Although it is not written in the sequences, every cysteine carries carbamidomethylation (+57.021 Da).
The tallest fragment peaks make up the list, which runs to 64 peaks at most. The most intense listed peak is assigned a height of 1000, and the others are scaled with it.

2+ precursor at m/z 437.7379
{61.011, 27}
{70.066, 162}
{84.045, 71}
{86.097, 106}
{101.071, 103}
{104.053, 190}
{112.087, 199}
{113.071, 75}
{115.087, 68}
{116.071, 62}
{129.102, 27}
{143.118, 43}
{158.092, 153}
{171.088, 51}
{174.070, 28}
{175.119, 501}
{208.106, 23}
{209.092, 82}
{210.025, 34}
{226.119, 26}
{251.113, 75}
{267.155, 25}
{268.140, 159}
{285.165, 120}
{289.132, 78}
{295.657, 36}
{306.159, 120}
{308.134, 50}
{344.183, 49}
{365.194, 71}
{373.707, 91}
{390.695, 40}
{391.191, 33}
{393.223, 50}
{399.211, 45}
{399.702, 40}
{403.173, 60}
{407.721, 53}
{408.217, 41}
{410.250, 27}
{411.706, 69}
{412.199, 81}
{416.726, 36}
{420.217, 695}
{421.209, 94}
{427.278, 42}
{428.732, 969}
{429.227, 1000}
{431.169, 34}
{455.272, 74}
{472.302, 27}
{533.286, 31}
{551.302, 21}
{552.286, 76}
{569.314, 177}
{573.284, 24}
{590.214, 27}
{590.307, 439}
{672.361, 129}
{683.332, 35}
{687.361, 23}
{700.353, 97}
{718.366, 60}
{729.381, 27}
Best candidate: QRGINMR
Confidence: 0.99
Close rivals: nothing close
PTMs: none | Molecular formula: C34H63N15O10S | Precursor error: +1.1 ppm | Backbone bonds with an ion: 6 of 6 | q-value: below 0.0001
Marked peaks:
84.045 immonium Q-17
86.097 immonium L/I
101.071 a1
104.053 immonium M
112.087 immonium R-17
158.092 y1-17
175.119 y1
267.155 b2-18
268.140 b2-17
285.165 b2
289.132 y2-17
295.657 y5(2+)
306.159 y2
365.194 y6-17(2+)
373.707 y6(2+)
403.173 y3-17
427.278 a4
428.732 precursor-18(2+)
429.227 precursor-17(2+)
455.272 b4
533.286 y4
551.302 b5-18
552.286 b5-17
569.314 b5
573.284 y5-17
590.307 y5
672.361 a6
683.332 b6-17
700.353 b6
729.381 y6-17

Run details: The study covers Homo sapiens and Mus musculus. Proteolytic enzyme: trypsin. Acquisition instrument: Q Exactive.